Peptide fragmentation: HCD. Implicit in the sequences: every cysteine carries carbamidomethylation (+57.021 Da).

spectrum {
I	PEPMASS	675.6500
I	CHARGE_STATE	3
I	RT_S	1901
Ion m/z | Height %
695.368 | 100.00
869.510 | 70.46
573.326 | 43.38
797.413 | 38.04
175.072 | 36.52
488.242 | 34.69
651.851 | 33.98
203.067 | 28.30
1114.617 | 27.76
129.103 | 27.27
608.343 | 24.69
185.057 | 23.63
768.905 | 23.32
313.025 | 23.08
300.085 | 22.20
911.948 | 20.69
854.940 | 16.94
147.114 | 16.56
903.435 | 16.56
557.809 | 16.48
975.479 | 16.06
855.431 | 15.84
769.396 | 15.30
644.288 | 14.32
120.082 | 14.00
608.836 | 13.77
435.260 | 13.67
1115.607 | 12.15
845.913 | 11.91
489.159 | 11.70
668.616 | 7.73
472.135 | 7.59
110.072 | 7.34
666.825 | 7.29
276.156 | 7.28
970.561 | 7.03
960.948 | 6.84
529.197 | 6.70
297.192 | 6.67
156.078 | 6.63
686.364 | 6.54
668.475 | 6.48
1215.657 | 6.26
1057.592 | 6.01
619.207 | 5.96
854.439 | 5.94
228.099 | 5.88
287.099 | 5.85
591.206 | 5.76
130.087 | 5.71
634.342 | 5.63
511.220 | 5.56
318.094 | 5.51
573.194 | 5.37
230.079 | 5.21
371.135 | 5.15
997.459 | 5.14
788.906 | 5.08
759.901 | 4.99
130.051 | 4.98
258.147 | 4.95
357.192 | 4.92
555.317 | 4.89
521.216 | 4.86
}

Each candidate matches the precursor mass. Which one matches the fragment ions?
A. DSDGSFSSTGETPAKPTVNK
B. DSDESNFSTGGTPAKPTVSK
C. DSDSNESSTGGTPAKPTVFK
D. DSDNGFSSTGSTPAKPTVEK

D = DSDNGFSSTGSTPAKPTVEK. b and y ions with a match: 5 for A, 5 for B, 5 for C and 19 for D.

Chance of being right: 0.90
Annotated peaks:
695.37 → y14++
869.51 → y8
573.33 → y5
797.41 → y16++
175.07 → a2
651.85 → y13++
203.07 → b2
1114.62 → y11
129.10 → y1-H2O
185.06 → b2-H2O
768.91 → y15++
300.09 → b3-H2O
911.95 → y18++
147.11 → y1
903.44 → y18-NH3++
557.81 → y11++
120.08 → immonium F
435.26 → y8++
845.91 → y17-NH3++
489.16 → b5
472.14 → b5-NH3
276.16 → y2
970.56 → y9
297.19 → internal-PAK
686.36 → y14-H2O++
1215.66 → y12
1057.59 → y10
619.21 → b6-NH3
854.44 → y17++
287.10 → internal-DNG
130.09 → y1-NH3
318.09 → b3
230.08 → internal-DN
788.91 → y16-NH3++
759.90 → y15-H2O++
258.15 → y2-H2O
555.32 → y5-H2O